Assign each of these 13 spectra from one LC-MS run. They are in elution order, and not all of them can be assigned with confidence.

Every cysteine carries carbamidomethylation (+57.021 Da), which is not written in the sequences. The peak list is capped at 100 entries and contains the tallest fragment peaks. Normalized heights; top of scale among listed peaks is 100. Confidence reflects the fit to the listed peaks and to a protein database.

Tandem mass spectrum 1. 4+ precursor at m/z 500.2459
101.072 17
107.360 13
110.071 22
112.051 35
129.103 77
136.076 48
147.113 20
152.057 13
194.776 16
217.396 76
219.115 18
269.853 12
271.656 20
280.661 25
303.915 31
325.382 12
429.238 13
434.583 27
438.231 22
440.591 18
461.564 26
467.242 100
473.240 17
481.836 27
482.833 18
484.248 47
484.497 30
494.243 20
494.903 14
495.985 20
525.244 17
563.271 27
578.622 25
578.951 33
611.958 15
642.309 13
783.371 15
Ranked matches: no peptide assigned

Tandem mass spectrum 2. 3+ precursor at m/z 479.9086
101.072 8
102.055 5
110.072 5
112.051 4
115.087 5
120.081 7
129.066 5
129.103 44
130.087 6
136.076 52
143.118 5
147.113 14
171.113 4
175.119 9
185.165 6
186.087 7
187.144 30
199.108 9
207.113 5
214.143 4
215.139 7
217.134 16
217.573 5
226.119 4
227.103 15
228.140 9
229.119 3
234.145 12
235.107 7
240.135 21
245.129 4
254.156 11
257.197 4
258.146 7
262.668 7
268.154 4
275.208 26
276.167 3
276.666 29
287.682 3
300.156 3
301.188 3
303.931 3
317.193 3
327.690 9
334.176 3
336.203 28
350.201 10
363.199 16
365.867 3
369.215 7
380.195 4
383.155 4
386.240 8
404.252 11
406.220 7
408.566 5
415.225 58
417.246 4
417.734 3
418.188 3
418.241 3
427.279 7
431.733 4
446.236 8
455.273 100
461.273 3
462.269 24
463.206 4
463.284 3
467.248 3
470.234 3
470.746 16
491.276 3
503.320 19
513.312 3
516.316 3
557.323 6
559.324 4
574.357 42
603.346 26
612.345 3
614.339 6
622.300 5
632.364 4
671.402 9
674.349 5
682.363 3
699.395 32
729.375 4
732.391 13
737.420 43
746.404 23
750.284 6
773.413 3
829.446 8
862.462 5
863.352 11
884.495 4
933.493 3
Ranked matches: unknown
A peptide near this m/z would explain some peaks: LRGQPFYAVEKK/3 at m/z 479.27, with y1+ at 147.113; y2+ at 275.208; y3+ at 404.252; b4+ at 455.273; y4+ at 503.320; y5+ at 574.357; b6+ at 699.395; y6+ at 737.420; b7+ at 862.462; b8+ at 933.493

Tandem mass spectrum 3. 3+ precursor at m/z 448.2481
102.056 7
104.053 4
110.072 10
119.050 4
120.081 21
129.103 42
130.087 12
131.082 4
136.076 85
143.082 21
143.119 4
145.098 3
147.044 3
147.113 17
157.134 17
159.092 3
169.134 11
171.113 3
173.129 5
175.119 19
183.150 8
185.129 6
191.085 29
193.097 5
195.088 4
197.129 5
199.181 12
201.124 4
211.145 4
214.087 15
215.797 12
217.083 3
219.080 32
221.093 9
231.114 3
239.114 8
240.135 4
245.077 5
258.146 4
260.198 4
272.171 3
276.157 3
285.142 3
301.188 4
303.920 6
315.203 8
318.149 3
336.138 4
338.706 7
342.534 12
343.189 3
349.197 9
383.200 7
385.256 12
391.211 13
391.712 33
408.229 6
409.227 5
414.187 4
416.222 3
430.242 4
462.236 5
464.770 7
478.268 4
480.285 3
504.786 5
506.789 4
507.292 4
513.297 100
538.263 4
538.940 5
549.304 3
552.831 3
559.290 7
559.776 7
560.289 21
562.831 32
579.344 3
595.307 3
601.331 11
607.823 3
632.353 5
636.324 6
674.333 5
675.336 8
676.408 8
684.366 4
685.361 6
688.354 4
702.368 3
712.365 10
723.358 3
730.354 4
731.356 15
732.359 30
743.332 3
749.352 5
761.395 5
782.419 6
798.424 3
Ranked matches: {"SMVPLTQRPGTR": 0.90}
Precursor mass error: +2.8 ppm
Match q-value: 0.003
Protein match: EKC/KEOPS complex subunit Lage3 (Lage3, Q9CR70)
Explained peaks: imm(M) at 104.053; y1+ at 175.119; a2+ at 191.085; b2+ at 219.080; b3+ at 318.149; y9+++ at 342.534; y7++ at 408.229; y4+ at 430.242; y8++ at 464.770; y9-NH3++ at 504.786; y9++ at 513.297; y10++ at 562.831; y7-NH3+ at 798.424

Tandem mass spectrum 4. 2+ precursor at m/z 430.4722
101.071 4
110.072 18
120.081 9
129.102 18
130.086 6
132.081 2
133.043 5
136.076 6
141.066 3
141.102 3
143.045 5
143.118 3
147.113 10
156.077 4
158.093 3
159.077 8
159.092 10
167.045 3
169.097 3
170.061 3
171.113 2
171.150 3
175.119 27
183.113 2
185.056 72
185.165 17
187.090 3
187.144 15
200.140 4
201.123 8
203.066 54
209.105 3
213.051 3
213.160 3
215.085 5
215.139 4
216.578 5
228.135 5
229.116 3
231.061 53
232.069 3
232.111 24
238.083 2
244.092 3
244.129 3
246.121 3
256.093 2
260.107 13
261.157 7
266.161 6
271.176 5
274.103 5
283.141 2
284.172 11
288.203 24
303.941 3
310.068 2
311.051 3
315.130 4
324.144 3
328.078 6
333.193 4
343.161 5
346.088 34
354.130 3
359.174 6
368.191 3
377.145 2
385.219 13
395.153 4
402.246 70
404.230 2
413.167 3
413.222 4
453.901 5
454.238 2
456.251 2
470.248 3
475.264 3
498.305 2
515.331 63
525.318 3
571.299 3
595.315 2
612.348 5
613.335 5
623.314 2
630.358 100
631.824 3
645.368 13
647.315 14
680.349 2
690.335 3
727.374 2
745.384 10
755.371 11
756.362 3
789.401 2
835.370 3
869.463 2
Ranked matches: unidentified
A peptide near this m/z would explain some peaks: DDDLNLR/2 at m/z 430.71, with y1+ at 175.119; b2+ at 231.061; y2+ at 288.203; b3+ at 346.088; y3+ at 402.246; y4+ at 515.331; y5+ at 630.358; y6+ at 745.384

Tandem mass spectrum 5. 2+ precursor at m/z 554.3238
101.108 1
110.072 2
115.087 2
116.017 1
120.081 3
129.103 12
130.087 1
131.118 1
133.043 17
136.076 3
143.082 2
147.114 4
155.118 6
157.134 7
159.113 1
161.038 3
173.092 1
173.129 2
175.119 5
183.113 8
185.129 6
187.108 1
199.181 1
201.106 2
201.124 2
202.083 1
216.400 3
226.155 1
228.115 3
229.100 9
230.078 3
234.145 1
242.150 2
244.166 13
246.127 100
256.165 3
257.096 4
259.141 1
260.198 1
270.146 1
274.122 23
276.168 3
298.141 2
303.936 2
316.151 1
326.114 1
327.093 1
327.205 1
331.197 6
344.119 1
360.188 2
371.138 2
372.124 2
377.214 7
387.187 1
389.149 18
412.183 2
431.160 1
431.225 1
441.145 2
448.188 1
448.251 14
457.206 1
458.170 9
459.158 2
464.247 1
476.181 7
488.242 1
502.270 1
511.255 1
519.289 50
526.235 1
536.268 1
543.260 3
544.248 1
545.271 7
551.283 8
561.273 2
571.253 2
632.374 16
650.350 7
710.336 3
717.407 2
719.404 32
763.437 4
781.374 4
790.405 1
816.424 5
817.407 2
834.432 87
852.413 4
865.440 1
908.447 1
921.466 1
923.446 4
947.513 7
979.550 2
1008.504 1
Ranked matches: {"KYVSISVPSK": 0.45}
Explained peaks: a1+ at 101.108; y1-H2O+ at 129.103; y1-NH3+ at 130.087; imm(Y) at 136.076; y1+ at 147.114; y2+ at 234.145; y3+ at 331.197; y7+ at 717.407; y9+ at 979.550
Looks chimeric with: CLDSIAATTR/2 at m/z 554.28, with y1+ at 175.119; b2+ at 274.122; y2+ at 276.168; y3+ at 377.214; b3+ at 389.149; y4+ at 448.251; b4+ at 476.181; y5+ at 519.289; y6+ at 632.374; y7+ at 719.404; y8+ at 834.432; y9+ at 947.513

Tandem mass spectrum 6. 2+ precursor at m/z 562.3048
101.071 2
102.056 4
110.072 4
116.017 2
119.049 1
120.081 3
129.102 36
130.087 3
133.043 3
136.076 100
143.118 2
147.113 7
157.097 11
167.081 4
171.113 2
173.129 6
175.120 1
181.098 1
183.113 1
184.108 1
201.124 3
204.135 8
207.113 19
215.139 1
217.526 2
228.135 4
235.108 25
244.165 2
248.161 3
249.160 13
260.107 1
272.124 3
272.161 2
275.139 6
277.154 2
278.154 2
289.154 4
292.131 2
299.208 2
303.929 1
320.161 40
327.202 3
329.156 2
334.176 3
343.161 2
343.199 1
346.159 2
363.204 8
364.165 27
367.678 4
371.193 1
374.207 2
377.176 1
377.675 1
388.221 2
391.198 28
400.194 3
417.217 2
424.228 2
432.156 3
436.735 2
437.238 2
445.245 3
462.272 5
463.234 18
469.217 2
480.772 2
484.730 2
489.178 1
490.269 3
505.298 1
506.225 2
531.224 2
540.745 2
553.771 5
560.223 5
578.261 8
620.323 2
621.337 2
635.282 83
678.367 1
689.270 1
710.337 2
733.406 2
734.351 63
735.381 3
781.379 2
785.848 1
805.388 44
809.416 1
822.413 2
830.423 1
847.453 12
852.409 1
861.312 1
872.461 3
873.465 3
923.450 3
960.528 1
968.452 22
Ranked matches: not identified
A peptide near this m/z would explain some peaks: GVYAVGDVCGK/2 at m/z 562.77, with y1+ at 147.113; b2+ at 157.097; y2+ at 204.135; b3+ at 320.161; y3+ at 364.165; b4+ at 391.198; y4+ at 463.234; b5+ at 490.269; y5+ at 578.261; y6+ at 635.282; y7+ at 734.351; y8+ at 805.388; y9+ at 968.452

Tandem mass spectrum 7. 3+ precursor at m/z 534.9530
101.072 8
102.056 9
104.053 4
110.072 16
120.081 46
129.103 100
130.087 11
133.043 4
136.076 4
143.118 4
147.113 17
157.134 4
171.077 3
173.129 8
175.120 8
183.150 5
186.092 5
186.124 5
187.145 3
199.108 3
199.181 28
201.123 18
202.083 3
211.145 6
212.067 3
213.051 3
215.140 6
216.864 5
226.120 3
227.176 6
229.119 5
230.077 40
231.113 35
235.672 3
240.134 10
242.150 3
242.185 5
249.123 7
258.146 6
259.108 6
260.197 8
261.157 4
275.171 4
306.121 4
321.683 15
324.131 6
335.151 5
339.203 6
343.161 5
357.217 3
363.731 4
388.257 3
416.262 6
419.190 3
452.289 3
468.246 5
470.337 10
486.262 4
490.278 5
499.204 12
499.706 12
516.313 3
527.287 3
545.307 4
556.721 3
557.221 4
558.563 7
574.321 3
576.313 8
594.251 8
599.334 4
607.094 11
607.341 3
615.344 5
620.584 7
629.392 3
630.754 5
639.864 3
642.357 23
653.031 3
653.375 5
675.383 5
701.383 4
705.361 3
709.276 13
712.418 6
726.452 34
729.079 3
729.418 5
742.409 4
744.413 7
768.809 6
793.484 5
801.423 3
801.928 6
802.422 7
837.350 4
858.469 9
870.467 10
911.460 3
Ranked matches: no confident match

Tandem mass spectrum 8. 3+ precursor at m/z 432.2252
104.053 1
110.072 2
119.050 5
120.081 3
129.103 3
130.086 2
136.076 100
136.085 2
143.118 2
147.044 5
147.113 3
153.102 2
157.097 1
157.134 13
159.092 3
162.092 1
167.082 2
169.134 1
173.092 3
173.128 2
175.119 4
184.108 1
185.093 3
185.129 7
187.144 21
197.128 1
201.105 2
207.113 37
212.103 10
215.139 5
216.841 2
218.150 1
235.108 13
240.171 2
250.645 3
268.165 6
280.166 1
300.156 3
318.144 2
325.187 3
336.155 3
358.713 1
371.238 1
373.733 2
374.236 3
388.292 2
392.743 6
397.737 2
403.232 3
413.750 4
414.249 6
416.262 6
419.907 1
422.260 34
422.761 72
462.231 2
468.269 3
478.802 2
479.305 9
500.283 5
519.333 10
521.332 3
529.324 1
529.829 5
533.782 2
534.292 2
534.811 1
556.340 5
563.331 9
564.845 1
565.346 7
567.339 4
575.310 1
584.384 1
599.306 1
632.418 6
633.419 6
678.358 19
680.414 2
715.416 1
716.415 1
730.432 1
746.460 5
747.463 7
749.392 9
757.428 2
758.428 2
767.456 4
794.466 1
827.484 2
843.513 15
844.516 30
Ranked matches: {"GCVKTADFGLAR": 0.65}
Explained peaks: imm(F) at 120.081; y1+ at 175.119; b6-H2O++ at 300.156; y4+ at 416.262; y5+ at 563.331; y6+ at 678.358; y7+ at 749.392

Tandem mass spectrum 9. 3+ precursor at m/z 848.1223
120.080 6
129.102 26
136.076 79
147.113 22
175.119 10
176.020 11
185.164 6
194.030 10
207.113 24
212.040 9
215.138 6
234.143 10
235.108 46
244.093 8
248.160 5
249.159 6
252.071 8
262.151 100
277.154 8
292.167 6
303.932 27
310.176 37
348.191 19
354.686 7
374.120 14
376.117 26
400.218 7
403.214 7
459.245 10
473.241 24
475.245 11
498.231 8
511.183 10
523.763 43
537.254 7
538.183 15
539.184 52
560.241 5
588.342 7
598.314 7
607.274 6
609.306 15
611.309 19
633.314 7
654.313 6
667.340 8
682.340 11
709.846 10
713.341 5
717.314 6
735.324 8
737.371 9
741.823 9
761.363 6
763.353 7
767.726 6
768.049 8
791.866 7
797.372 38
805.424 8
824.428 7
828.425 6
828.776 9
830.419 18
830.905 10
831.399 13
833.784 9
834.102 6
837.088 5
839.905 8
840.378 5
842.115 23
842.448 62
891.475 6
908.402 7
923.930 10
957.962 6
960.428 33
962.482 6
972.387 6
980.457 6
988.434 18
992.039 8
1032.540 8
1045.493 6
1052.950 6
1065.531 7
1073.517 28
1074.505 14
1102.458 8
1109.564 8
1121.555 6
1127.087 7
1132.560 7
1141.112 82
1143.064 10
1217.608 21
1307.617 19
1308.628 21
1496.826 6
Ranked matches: unknown

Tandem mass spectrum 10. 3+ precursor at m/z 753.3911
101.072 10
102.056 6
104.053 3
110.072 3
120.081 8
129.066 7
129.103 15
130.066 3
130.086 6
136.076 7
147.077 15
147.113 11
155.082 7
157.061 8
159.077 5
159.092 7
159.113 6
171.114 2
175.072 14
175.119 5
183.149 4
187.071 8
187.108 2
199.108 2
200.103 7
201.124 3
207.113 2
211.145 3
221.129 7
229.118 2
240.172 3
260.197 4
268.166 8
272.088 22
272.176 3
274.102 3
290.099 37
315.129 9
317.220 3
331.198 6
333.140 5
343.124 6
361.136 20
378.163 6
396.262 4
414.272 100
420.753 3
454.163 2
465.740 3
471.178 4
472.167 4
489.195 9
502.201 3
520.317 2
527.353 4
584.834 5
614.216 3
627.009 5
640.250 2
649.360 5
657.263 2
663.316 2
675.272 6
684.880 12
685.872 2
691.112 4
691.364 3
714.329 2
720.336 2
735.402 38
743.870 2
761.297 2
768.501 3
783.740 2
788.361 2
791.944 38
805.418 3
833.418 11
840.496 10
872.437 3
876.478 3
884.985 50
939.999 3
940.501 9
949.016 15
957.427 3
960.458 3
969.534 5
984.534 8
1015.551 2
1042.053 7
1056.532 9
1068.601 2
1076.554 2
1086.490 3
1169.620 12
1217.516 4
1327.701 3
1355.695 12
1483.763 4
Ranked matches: none found

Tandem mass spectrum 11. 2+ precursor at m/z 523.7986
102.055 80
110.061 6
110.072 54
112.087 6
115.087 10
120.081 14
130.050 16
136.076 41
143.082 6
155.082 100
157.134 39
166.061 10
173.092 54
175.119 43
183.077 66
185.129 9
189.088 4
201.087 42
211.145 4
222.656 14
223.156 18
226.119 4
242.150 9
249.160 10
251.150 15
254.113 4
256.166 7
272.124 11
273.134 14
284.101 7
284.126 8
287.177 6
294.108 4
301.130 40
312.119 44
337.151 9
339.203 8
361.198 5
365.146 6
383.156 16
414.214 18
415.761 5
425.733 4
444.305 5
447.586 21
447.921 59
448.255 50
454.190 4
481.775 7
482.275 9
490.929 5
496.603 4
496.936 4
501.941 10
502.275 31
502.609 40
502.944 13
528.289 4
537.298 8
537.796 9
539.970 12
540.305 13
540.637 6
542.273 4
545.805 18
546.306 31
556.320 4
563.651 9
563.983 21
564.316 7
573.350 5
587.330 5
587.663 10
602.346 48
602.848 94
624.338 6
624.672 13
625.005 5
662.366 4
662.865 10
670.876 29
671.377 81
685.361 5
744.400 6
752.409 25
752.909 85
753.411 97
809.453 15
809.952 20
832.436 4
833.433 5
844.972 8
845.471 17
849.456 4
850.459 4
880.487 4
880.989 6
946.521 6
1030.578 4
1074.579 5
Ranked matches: no confident match

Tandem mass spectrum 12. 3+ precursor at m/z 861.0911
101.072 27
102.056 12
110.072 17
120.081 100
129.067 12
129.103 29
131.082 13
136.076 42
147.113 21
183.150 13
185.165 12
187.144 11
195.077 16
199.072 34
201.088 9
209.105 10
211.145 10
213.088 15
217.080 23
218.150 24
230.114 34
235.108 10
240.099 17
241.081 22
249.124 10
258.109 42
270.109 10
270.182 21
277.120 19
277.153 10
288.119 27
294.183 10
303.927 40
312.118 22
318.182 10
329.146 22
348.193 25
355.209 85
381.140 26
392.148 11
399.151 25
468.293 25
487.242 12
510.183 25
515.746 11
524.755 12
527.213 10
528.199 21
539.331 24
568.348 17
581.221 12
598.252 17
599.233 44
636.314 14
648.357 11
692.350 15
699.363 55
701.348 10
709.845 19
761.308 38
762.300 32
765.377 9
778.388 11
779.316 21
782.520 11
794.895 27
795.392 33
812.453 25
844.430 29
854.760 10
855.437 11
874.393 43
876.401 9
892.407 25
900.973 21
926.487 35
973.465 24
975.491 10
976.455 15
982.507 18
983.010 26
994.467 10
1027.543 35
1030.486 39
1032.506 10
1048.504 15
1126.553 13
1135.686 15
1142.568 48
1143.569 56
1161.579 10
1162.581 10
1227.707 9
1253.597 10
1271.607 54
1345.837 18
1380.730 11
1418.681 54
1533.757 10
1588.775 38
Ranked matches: no peptide assigned

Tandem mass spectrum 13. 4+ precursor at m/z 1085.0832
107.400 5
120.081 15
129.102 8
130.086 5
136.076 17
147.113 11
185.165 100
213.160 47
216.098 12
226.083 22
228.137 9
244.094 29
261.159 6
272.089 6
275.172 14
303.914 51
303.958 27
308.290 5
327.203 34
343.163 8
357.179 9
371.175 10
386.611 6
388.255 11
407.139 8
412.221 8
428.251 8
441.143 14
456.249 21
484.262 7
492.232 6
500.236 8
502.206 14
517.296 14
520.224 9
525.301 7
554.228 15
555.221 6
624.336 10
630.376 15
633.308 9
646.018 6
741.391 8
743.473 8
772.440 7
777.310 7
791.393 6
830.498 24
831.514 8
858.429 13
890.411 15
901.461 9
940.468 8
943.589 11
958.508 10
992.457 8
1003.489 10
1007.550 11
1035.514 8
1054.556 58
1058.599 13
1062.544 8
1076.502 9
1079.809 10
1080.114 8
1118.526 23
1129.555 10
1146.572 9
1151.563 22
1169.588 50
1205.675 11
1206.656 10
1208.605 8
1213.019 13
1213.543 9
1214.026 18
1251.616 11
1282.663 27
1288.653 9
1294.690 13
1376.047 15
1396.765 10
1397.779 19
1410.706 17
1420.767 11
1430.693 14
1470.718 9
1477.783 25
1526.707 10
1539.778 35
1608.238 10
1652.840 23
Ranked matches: unidentified

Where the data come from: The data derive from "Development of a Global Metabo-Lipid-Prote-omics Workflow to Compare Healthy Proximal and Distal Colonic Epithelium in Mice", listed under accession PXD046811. This one is from Mus musculus. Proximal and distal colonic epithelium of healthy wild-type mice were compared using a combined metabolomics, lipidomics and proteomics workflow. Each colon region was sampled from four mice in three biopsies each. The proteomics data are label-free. The protease used was trypsin. Fragmentation was carried out by HCD, with Q Exactive HF-X as the instrument.